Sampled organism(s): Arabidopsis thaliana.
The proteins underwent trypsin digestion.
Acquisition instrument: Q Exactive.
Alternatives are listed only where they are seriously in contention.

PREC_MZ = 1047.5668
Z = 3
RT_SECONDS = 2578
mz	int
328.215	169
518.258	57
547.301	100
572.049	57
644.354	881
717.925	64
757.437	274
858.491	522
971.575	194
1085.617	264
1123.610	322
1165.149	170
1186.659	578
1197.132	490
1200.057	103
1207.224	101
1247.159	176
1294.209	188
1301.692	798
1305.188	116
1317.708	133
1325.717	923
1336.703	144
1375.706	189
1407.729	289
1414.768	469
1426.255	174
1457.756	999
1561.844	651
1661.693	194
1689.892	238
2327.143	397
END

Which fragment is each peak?
547.301: y5
644.354: y6
757.437: y7
858.491: y8
971.575: y9
1085.617: y10
1123.610: y21^2
1186.659: y11
1197.132: y22^2
1301.692: y12
1325.717: y25^2
1414.768: y13
1426.255: b27-18^2
1457.756: y27^2
1561.844: y14

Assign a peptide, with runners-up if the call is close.
* LITYGTVM(ox)GGLLSEKFLDTNLTIPFAGPR 99%